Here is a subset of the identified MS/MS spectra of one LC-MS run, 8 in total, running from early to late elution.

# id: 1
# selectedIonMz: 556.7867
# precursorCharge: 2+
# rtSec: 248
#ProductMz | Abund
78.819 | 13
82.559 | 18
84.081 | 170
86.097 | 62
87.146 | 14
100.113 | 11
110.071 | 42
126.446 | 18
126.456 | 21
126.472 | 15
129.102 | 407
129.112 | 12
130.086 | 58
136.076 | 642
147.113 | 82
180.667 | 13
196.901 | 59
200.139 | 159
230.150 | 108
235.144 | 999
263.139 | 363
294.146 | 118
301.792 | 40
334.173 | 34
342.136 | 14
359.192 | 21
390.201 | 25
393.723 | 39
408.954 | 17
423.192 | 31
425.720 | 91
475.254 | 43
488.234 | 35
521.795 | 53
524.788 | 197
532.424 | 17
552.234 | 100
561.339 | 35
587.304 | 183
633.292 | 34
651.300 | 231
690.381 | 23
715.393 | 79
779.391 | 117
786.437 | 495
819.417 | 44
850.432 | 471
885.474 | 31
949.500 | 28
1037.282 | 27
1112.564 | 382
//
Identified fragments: [(84.081, "K-NH3 immonium"), (129.102, "y1-H2O"), (130.086, "y1-NH3"), (136.076, "Y immonium"), (147.113, "y1"), (200.139, "internal-AK"), (230.150, "y2-CH4SO"), (235.144, "a2"), (263.139, "b2"), (294.146, "y2"), (334.173, "b3"), (359.192, "y3-CH4SO"), (390.201, "y6^2"), (393.723, "y7-CH4SO^2"), (423.192, "y3"), (425.720, "y7^2"), (475.254, "y8^2"), (488.234, "y4-CH4SO"), (524.788, "prec-CH4SO^2"), (552.234, "y4"), (561.339, "b5"), (587.304, "y5-CH4SO"), (633.292, "y5-H2O"), (651.300, "y5"), (690.381, "b6"), (715.393, "y6-CH4SO"), (779.391, "y6"), (786.437, "y7-CH4SO"), (819.417, "b7"), (850.432, "y7"), (949.500, "y8"), (1112.564, "prec")]
Likeliest peptide: YVAKVEEM[Oxidation]K - very high
PTMs: oxidation on M8
Precursor mass error: +0.4 ppm
Intensity explained: 92%
Neutral mass: 1111.559 Da

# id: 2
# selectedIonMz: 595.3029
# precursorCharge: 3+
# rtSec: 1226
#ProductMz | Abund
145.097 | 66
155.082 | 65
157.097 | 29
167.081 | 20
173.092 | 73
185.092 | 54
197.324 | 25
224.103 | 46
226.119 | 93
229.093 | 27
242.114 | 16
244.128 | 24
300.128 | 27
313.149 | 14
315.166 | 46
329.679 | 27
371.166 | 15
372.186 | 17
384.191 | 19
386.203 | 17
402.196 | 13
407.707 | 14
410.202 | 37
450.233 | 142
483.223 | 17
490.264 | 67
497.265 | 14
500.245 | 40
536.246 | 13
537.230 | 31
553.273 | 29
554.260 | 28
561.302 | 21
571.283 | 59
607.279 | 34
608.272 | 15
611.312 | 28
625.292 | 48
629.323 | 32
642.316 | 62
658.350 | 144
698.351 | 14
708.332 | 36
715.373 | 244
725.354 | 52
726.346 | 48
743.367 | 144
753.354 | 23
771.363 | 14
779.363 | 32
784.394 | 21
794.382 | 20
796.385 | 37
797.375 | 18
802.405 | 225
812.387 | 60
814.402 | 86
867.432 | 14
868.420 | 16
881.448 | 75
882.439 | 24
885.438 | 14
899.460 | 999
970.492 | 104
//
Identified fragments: [(145.097, "a2"), (155.082, "b2-H2O"), (157.097, "internal-PS-CO"), (167.081, "internal-PS-H2O"), (173.092, "b2"), (185.092, "internal-PS"), (224.103, "internal-PSG-H2O"), (226.119, "b3-H2O"), (229.093, "internal-NN"), (242.114, "internal-PSG"), (244.128, "b3"), (300.128, "internal-NNA"), (313.149, "internal-APSG"), (315.166, "b4"), (329.679, "y6^2"), (371.166, "internal-NNAA"), (384.191, "b5-H2O"), (386.203, "y3-NH3"), (402.196, "b5"), (410.202, "internal-PSGPA"), (450.233, "y9^2"), (490.264, "y4"), (497.265, "b6-H2O"), (561.302, "y5"), (611.312, "b7-H2O"), (629.323, "b7"), (658.350, "y6"), (698.351, "y7-NH3"), (715.373, "y7"), (725.354, "b8-H2O"), (726.346, "b8-NH3"), (743.367, "b8"), (784.394, "y8-H2O"), (796.385, "b9-H2O"), (797.375, "b9-NH3"), (802.405, "y8"), (814.402, "b9"), (867.432, "b10-H2O"), (868.420, "b10-NH3"), (881.448, "y9-H2O"), (882.439, "y9-NH3"), (885.438, "b10"), (899.460, "y9"), (970.492, "y10")]
Likeliest peptide: ATAASLNNAAPSGPASQQK - very high
PTMs: none
Precursor mass error: +0.5 ppm
Intensity explained: 84%
Neutral mass: 1782.887 Da

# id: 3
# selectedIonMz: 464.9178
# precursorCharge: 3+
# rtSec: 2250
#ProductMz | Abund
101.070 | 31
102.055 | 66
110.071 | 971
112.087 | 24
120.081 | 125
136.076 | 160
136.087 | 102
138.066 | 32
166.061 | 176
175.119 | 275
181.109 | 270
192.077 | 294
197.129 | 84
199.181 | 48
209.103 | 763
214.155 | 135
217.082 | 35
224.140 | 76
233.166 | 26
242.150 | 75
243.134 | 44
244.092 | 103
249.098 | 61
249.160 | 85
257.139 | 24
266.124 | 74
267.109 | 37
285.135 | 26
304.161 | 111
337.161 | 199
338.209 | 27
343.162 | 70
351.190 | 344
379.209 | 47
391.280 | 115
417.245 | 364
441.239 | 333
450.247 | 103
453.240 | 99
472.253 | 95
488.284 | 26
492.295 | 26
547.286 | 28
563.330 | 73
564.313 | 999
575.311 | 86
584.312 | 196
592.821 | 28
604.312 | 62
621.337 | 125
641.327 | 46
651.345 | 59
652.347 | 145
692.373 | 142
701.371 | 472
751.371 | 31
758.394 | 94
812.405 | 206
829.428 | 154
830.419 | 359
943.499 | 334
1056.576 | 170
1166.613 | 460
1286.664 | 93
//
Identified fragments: [(101.070, "Q immonium"), (102.055, "E immonium"), (110.071, "H immonium"), (112.087, "R-NH3 immonium"), (120.081, "F immonium"), (175.119, "y1"), (181.109, "a2"), (209.103, "b2"), (214.155, "internal-QL-CO"), (242.150, "internal-QL"), (243.134, "internal-LE"), (249.098, "internal-EH-H2O"), (257.139, "internal-HF-CO"), (266.124, "internal-HQ"), (267.109, "internal-EH"), (285.135, "internal-HF"), (304.161, "y2"), (337.161, "b3"), (351.190, "y5^2"), (379.209, "internal-HQL"), (417.245, "y3"), (441.239, "y10^3"), (450.247, "b4"), (472.253, "y7^2"), (492.295, "internal-HQLL"), (547.286, "y4-NH3"), (563.330, "b5"), (564.313, "y4"), (584.312, "y9-NH3^2"), (592.821, "y9^2"), (652.347, "y10-H2O^2"), (692.373, "b6"), (701.371, "y5"), (812.405, "b7-NH3"), (829.428, "b7"), (830.419, "y6"), (943.499, "y7"), (1056.576, "y8")]
Likeliest peptide: AHQLLEHFLER - very high
PTMs: none
Precursor mass error: +0.4 ppm
Intensity explained: 75%
Neutral mass: 1391.732 Da

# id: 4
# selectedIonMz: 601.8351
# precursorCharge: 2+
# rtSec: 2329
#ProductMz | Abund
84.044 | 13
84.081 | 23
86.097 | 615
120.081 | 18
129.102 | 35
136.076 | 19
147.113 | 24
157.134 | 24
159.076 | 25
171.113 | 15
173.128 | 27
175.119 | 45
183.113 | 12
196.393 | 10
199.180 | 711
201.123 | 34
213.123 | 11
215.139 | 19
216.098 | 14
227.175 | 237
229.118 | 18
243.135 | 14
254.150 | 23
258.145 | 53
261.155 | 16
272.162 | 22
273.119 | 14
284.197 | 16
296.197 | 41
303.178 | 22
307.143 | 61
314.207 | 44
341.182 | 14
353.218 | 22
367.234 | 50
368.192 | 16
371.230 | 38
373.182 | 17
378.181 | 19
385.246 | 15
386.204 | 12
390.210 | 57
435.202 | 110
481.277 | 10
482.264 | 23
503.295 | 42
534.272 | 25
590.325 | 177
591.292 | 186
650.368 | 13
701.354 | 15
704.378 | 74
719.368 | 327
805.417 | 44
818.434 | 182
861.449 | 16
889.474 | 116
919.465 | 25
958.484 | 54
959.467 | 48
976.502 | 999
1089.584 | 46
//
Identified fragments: [(84.081, "K-NH3 immonium"), (86.097, "L/I immonium"), (129.102, "y1-H2O"), (147.113, "y1"), (171.113, "internal-LG"), (199.180, "a2"), (215.139, "internal-TL"), (216.098, "internal-NT"), (227.175, "b2"), (254.150, "internal-TLG-H2O"), (272.162, "internal-TLG"), (273.119, "internal-GNT"), (284.197, "b3"), (307.143, "y2"), (371.230, "internal-TLGV"), (378.181, "y3"), (386.204, "internal-LGNT"), (435.202, "y4"), (481.277, "b5-H2O"), (482.264, "b5-NH3"), (534.272, "y5"), (591.292, "y6"), (704.378, "y7"), (805.417, "y8"), (919.465, "y9"), (958.484, "y10-H2O"), (959.467, "y10-NH3"), (976.502, "y10"), (1089.584, "y11")]
Likeliest peptide: LLGNTLGVGAC[Carbamidomethyl]K - high
PTMs: carbamidomethylation on C11
Precursor mass error: +5.6 ppm
Intensity explained: 70%
Neutral mass: 1201.656 Da
Likely also present: LISAVESISQR, charge 2, m/z 601.84; its peaks: y1 175.119, y2 303.178, b3 314.207, b4 385.246, y3 390.210, y4 503.295, y5 590.325, y6 719.368, y7 818.434, y8 889.474

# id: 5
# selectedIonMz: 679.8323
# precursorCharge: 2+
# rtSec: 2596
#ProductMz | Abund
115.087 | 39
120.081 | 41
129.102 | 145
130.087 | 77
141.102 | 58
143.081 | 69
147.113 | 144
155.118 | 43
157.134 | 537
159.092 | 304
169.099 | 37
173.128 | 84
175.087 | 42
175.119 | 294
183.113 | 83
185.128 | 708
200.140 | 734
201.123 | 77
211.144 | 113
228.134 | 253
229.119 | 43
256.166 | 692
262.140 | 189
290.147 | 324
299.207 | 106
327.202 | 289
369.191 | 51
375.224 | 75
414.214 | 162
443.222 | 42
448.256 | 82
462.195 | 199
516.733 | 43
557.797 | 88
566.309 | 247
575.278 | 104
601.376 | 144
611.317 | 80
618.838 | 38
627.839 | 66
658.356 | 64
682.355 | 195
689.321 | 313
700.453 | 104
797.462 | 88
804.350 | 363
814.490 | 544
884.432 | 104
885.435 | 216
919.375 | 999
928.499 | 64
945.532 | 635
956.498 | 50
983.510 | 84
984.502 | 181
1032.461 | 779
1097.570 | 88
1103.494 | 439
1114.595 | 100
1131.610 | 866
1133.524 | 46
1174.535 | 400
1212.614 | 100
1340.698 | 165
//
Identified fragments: [(115.087, "internal-AA-CO"), (143.081, "internal-AA"), (157.134, "a2"), (175.119, "y1"), (185.128, "b2"), (200.140, "internal-NL-CO"), (201.123, "internal-LD-CO"), (228.134, "internal-NL"), (229.119, "internal-LD"), (256.166, "b3"), (290.147, "y2"), (299.207, "a4"), (327.202, "b4"), (462.195, "y4"), (516.733, "y9^2"), (575.278, "y5"), (689.321, "y6"), (804.350, "y7"), (919.375, "y8"), (1032.461, "y9"), (1103.494, "y10"), (1174.535, "y11")]
Likeliest peptide: ALAALDDNLGDDR - very high
PTMs: none
Precursor mass error: +2.0 ppm
Intensity explained: 56%
Neutral mass: 1357.650 Da

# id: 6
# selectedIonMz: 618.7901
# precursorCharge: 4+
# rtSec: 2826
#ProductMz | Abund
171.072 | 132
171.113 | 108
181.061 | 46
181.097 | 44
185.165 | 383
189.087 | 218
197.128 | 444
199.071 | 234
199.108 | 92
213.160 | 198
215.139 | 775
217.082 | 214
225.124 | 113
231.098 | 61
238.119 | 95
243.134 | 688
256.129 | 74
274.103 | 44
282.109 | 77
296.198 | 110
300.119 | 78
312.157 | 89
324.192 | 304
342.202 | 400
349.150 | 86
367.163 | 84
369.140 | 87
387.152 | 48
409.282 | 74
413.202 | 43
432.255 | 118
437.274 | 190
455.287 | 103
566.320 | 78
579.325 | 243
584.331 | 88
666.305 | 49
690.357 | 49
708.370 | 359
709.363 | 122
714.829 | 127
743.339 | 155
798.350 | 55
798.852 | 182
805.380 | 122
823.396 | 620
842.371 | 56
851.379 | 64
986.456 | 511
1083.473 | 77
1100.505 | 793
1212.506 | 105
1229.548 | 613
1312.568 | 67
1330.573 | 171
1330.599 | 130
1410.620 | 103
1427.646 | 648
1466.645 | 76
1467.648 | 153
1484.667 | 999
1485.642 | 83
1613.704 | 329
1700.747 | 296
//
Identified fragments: [(171.113, "internal-PT-CO"), (181.097, "internal-PT-H2O"), (185.165, "internal-IV-CO"), (189.087, "internal-ST"), (199.071, "internal-ES-H2O"), (199.108, "internal-PT"), (213.160, "internal-IV"), (215.139, "a2"), (217.082, "internal-ES"), (225.124, "b2-H2O"), (231.098, "internal-TE"), (238.119, "internal-GPT-H2O"), (243.134, "b2"), (256.129, "internal-GPT"), (274.103, "internal-SEG"), (324.192, "b3-H2O"), (342.202, "b3"), (432.255, "y3"), (437.274, "b4-H2O"), (455.287, "b4"), (566.320, "b5-H2O"), (579.325, "y4"), (584.331, "b5"), (690.357, "y5-H2O"), (708.370, "y5"), (798.350, "y13-H2O^2"), (798.852, "y13-NH3^2"), (805.380, "y6-H2O"), (823.396, "y6"), (842.371, "y14-NH3^2"), (986.456, "y7"), (1083.473, "y8-NH3"), (1100.505, "y8"), (1212.506, "y9-NH3"), (1229.548, "y9"), (1312.568, "y10-H2O"), (1330.599, "y10"), (1410.620, "y11-NH3"), (1427.646, "y11"), (1466.645, "y12-H2O"), (1467.648, "y12-NH3"), (1484.667, "y12"), (1613.704, "y13"), (1700.747, "y14")]
Likeliest peptide: EIVIESTSEGPTENYDEFREK - very high
PTMs: none
Precursor mass error: -1.1 ppm
Intensity explained: 84%
Neutral mass: 2471.131 Da

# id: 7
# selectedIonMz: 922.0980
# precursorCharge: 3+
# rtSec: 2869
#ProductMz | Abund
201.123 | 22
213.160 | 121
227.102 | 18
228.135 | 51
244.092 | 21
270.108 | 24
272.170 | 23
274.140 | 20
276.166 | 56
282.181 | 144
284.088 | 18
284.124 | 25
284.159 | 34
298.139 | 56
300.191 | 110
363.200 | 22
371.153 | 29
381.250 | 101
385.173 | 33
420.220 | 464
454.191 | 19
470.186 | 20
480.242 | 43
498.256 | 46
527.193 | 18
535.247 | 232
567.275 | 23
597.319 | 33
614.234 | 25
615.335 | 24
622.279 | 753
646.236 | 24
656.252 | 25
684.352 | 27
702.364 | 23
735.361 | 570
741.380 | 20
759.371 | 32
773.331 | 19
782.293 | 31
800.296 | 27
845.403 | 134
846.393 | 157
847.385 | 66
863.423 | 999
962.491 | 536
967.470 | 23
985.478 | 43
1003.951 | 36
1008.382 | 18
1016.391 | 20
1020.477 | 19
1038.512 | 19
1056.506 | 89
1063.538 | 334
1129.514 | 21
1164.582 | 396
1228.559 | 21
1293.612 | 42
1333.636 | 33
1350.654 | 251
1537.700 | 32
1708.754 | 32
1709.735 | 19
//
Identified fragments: [(201.123, "internal-TV"), (213.160, "b2"), (227.102, "internal-PE"), (228.135, "internal-VQ"), (244.092, "internal-AGD"), (274.140, "internal-SVS"), (276.166, "y2"), (282.181, "b3-H2O"), (284.124, "internal-GPE"), (298.139, "internal-PEA"), (300.191, "b3"), (363.200, "y3"), (371.153, "internal-ESGP"), (381.250, "b4-H2O"), (420.220, "y4"), (470.186, "internal-PEAGD"), (535.247, "y5"), (597.319, "b6-H2O"), (615.335, "b6"), (622.279, "y6"), (684.352, "b7-H2O"), (702.364, "b7"), (735.361, "y7"), (741.380, "b8-H2O"), (845.403, "y8-H2O"), (846.393, "y8-NH3"), (863.423, "y8"), (962.491, "y9"), (967.470, "b10-H2O"), (985.478, "b10"), (1038.512, "b11-H2O"), (1056.506, "b11"), (1063.538, "y10"), (1164.582, "y11"), (1228.559, "b13"), (1293.612, "y12"), (1333.636, "y13-NH3"), (1350.654, "y13"), (1708.754, "y17")]
Likeliest peptide: IVSVSESGPEAGDGEGETTVQLSDGSTR - very high
PTMs: none
Precursor mass error: +1.4 ppm
Intensity explained: 90%
Neutral mass: 2763.272 Da

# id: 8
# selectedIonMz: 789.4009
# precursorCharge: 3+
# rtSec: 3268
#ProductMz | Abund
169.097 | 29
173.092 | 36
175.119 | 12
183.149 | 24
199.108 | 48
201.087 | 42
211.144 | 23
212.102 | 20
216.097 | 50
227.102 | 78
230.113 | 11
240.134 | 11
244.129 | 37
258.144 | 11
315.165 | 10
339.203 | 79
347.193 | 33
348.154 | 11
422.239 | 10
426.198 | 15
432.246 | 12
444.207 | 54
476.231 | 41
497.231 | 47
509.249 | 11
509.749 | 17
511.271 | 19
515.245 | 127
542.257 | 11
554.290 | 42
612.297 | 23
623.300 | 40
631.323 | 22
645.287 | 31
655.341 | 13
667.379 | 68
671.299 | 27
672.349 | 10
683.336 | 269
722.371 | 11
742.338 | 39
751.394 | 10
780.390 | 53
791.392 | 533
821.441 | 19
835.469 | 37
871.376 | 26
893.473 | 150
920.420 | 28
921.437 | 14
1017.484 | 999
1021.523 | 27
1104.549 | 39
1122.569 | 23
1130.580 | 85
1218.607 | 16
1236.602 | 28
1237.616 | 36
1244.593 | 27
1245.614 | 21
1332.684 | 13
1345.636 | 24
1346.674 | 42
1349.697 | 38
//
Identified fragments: [(169.097, "internal-AP"), (173.092, "a2"), (183.149, "internal-PL-CO"), (199.108, "internal-PE-CO"), (201.087, "b2"), (211.144, "internal-PL"), (212.102, "internal-QT-H2O"), (216.097, "internal-TN"), (227.102, "internal-PE"), (230.113, "internal-QT"), (240.134, "internal-APA"), (244.129, "internal-DK"), (258.144, "y2-H2O"), (315.165, "internal-DKA"), (339.203, "internal-PLQ"), (347.193, "y3"), (348.154, "internal-AFE"), (426.198, "b4-H2O"), (444.207, "b4"), (476.231, "y4"), (497.231, "b5-H2O"), (509.249, "y9^2"), (511.271, "b10^2"), (515.245, "b5"), (542.257, "internal-PEPAF"), (554.290, "internal-PLQTN"), (612.297, "b6"), (623.300, "y5"), (645.287, "internal-PAFEAE"), (655.341, "a7"), (667.379, "internal-PLQTNL"), (671.299, "internal-PEPAFE"), (683.336, "b7"), (780.390, "b8"), (791.392, "y7"), (893.473, "b9"), (920.420, "y8"), (1017.484, "y9"), (1021.523, "b10"), (1104.549, "b11-H2O"), (1122.569, "b11"), (1130.580, "y10"), (1218.607, "b12-H2O"), (1236.602, "b12"), (1237.616, "b12 13C"), (1244.593, "y11"), (1332.684, "b13-NH3"), (1349.697, "b13")]
Likeliest peptide: AEDKAPAPLQTNLPEPAFEAEK - very high
PTMs: none
Precursor mass error: +0.3 ppm
Intensity explained: 91%
Neutral mass: 2365.181 Da

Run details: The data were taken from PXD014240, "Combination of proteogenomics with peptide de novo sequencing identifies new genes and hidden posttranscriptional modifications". In terms of species, the sample is from Sordaria macrospora. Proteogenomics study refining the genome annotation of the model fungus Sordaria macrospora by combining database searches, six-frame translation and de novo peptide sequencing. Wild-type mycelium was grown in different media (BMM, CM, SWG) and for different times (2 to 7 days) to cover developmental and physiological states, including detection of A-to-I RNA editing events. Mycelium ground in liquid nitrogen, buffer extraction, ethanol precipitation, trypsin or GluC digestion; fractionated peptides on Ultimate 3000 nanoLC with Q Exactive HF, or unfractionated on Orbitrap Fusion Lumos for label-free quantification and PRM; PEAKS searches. The protease used was trypsin.